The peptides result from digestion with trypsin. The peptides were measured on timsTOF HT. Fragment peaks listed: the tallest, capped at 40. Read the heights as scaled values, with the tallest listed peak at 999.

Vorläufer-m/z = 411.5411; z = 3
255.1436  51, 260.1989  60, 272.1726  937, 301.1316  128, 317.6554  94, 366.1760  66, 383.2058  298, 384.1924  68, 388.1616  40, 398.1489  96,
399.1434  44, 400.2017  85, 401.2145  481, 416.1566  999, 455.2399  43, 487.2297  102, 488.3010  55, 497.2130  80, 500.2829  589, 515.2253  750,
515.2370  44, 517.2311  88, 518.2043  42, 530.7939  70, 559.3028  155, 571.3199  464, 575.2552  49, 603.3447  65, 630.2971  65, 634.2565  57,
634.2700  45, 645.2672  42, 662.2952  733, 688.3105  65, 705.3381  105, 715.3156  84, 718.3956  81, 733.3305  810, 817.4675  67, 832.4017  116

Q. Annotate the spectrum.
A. 272.17 (y2), 401.21 (y3), 500.28 (y4), 571.32 (y5), 718.40 (y6), 817.47 (y7), 416.16 (b3), 515.23 (b4), 662.30 (b5), 733.33 (b6), 832.40 (b7), 255.14 (y2-NH3), 383.21 (y3-H2O), 384.19 (y3-NH3), 398.15 (b3-H2O), 497.21 (b4-H2O), 715.32 (b6-H2O), 388.16 (a3), 487.23 (a4), 705.34 (a6), 301.13 (YH internal), 400.20 (YHV internal), 455.24 (HVFA internal)

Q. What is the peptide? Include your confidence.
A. DYHVFAVEPR - 0.99

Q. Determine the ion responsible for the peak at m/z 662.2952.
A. At m/z 662.2952: b5, corresponding to the first 5 residues (DYHVF), charge 1+.

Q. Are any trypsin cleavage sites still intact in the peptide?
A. It has none.

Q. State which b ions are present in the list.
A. b3, b4, b5, b6 and b7.